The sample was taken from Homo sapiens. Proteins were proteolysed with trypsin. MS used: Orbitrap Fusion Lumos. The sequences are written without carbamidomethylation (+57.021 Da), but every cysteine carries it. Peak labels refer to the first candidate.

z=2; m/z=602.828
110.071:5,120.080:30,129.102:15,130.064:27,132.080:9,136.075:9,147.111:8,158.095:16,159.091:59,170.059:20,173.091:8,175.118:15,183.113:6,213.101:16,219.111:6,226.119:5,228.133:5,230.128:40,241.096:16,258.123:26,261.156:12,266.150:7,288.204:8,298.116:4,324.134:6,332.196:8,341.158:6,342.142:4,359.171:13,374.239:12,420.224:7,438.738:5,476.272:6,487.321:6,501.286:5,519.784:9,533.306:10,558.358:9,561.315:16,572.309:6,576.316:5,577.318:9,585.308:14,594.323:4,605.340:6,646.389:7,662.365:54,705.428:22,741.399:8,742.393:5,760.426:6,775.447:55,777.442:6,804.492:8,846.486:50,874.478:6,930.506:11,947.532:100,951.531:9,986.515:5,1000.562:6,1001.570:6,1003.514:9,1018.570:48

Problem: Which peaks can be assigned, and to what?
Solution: 159.09 immonium W; 173.09 internal AT; 175.12 y1; 230.13 a2; 258.12 b2; 288.20 y2; 341.16 b3-H2O; 359.17 b3; 561.32 y4; 662.37 y5; 775.45 y6; 846.49 y7; 930.51 y8-NH3; 947.53 y8; 1000.56 y9-H2O; 1001.57 y9-H2O isotope; 1018.57 y9

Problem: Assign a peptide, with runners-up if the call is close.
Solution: WATALTCLLR, probability 0.99

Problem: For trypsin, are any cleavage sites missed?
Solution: No.

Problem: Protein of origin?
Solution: Sphingosine kinase 2 (SPHK2, Q9NRA0), residues 153 to 162.

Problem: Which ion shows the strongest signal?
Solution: The annotation at m/z 947.532 is y8, which stands for the last 8 residues (TALTCLLR), charge 1+.

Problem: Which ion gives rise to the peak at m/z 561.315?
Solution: m/z 561.315 = y4; the last 4 residues (CLLR), charge 1+.